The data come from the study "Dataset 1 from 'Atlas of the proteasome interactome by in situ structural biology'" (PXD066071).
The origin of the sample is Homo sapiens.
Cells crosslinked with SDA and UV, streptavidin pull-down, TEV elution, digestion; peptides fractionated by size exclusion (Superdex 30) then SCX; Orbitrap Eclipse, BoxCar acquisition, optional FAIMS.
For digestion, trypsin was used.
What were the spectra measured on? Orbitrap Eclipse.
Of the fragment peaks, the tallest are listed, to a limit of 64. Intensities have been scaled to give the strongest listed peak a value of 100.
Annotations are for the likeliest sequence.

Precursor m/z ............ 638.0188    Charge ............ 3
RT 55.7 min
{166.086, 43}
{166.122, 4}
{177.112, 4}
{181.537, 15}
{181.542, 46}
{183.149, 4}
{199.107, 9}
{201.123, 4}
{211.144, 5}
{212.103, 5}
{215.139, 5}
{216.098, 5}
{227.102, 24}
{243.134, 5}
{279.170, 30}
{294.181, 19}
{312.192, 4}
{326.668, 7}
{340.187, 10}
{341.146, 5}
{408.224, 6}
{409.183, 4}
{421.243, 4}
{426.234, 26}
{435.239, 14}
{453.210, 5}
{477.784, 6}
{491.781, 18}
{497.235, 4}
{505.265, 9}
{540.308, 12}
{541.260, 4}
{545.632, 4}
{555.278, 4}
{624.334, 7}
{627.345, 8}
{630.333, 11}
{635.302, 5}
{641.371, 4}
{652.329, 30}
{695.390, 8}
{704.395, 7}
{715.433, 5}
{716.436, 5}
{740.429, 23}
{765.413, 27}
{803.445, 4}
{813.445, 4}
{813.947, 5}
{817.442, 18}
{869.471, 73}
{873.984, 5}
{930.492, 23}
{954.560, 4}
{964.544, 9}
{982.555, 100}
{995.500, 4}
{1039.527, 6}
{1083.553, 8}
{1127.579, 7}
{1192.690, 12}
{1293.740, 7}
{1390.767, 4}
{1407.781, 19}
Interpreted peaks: 166.09 is y1; 279.17 is y2; 505.27 is y4; 930.49 is y8; 243.13 is b2; 627.35 is b5; 740.43 is b6; 869.47 is b7; 435.24 is b7^2+; 982.56 is b8; 491.78 is b8^2+; 540.31 is b9^2+; 1192.69 is b10; 1293.74 is b11; 1407.78 is b12; 704.40 is b12^2+; 817.44 is b14^2+; 873.98 is b15^2+; 426.23 is b7-H2O^2+; 964.54 is b8-H2O; 1390.77 is b12-NH3; 695.39 is b12-H2O^2+; 215.14 is a2; 954.56 is a8; 183.15 is LP-CO internal; 199.11 is PE-CO internal; 211.14 is LP internal; 212.10 is NP internal; 216.10 is TN internal; 227.10 is PE internal; 294.18 is PLT-H2O internal; 312.19 is PLT internal; 340.19 is ELP internal; 341.15 is NPE internal; 652.33 is PLTNPE internal
Interpretation: ELREVIELPLTNPELF
Estimated probability: 0.99
Mods: none; Formula: C88H142N20O27; Share of listed intensity explained: 73%; Bond coverage: 11 of 15; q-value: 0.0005; Protein: 26S proteasome regulatory subunit 10B (PSMC6, P62333); Species: Homo sapiens; Order not shown by the fragments: E1-L2, R3-V5, P13-E14